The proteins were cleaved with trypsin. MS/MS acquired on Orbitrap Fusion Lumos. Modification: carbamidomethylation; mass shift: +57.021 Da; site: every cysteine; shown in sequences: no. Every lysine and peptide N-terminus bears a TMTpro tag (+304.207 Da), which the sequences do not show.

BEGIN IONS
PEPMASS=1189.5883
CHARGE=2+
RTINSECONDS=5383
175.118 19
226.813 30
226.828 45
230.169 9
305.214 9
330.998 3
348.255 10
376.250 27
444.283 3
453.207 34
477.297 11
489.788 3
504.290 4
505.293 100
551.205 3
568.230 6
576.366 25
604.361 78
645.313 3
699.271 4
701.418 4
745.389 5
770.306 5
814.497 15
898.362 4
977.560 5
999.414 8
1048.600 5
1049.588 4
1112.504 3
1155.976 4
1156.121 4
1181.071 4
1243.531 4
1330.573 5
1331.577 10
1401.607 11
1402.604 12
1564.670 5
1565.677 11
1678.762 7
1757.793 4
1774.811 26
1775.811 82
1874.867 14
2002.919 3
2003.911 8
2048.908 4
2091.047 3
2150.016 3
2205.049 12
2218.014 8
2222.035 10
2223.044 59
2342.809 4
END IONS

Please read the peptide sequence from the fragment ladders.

The neutral mass is 2377.162 Da for the 2+ precursor at m/z 1189.5883.

y ladder (C-terminus first), start = water + proton (19.018):
y1 175.118: +156.100 = R
y3 453.207: +278.089 = a gap that may be D + Y, or F + M, or M + M(+15.99) (this step gives no order)
y4 568.230: +115.023 = D
y5 699.271: +131.041 = M
y6 770.306: +71.035 = A
y7 898.362: +128.056 = Q
y8 999.414: +101.052 = T
y9 1112.504: +113.090 = L/I
y10 1243.531: +131.027 = M
y11 1330.573: +87.042 = S
y12 1401.607: +71.034 = A
y13 1564.670: +163.063 = Y
y15 1774.811: +210.141 = a gap that may be L/I + P (this step gives no order)
y17 2002.919: +228.108 = a gap that may be D + L/I, or E + V, or M + P (this step gives no order)
MH+ - last y ion: 375.25 = A with the terminal +304.21

Take a proton (1.007) as the start and read the b series from the N-terminus:
b1 376.250: +375.243 = A with the terminal +304.21
b2 505.293: +129.043 = E
b3 604.361: +99.068 = V
b4 701.418: +97.057 = P
b5 814.497: +113.079 = L/I
b6 977.560: +163.063 = Y
b7 1048.600: +71.040 = A

From these steps alone: AEVPLYASMLTQAMD<278.089>R. L stands for leucine or isoleucine, which have the same mass.

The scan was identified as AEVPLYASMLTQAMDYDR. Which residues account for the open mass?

The gap of 278.089 is YD, calculated 278.090.
The peptide's calculated mass is 2377.162 Da.

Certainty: high
Annotated peaks: y1 = 175.118; cleaved tag = 305.214; a1 = 348.255; b1 = 376.250; y3 = 453.207; a2 = 477.297; b2 = 505.293; y4-NH3 = 551.205; y4 = 568.230; a3 = 576.366; b3 = 604.361; y5 = 699.271; b4 = 701.418; y6 = 770.306; b5 = 814.497; y7 = 898.362; b6 = 977.560; y8 = 999.414; b7 = 1048.600; y9 = 1112.504; p-NH3 2+ = 1181.071; y10 = 1243.531; y11 = 1330.573; y12 = 1401.607; y12 iso1 = 1402.604; y13 = 1564.670; y15-NH3 = 1757.793; y15 = 1774.811; y17 = 2002.919